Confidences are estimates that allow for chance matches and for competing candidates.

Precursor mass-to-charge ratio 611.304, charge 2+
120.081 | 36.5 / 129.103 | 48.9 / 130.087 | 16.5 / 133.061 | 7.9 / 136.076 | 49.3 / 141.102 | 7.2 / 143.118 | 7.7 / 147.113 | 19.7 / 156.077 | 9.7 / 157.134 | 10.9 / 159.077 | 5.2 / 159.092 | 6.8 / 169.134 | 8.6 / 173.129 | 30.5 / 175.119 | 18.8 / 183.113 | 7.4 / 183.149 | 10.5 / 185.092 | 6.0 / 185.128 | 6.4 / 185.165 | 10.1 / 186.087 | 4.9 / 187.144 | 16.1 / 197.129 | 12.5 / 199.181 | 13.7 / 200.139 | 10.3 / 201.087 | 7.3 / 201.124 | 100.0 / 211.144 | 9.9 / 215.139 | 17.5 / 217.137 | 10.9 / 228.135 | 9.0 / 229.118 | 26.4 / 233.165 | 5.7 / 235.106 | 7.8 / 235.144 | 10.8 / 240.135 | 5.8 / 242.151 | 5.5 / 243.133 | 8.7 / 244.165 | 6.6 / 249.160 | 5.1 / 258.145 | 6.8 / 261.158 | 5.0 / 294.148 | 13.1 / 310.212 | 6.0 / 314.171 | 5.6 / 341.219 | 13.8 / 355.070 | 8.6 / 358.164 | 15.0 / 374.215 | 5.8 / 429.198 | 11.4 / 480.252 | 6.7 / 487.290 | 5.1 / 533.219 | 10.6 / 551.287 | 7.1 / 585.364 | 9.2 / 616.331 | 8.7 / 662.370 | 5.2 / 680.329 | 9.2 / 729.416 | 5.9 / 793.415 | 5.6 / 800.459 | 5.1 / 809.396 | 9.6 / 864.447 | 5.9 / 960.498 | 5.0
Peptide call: DIEAIEASVM(+15.99)K (99%)
PTMs: oxidation on M10 | Formula: C51H88N12O20S | Share of listed intensity explained: 40% | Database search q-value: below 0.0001 | From protein: Pyruvate dehydrogenase E1 component subunit beta, mitochondrial (Pdhb, Q9D051) | Residues: 275-285 | Precursor neutral mass: 1220.593 Da | Residues the ladder does not order: D1-I2, S8-V9
Ion assignments: a2 = 201.12; y1-H2O = 129.10; b2 = 229.12; y1 = 147.11; y1-NH3 = 130.09; b3 = 358.16; y2 = 294.15; b4 = 429.20; y6 = 680.33; y6-CH4SO = 616.33; y5 = 551.29; int ASV = 258.15; y4 = 480.25; y7-CH4SO = 729.42; y8 = 864.45; int ASV-H2O = 240.14; int IEA = 314.17; y7 = 793.42; y5-CH4SO = 487.29

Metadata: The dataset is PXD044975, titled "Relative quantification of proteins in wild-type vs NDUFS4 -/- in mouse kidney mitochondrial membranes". The biological source of the sample is Mus musculus. Experimental condition: material: kidney mitochondrial membranes; genotype: wild type; health: healthy; time: age 4-5 weeks. The peptides result from digestion with trypsin. MS/MS on Q Exactive HF, fragmentation by HCD.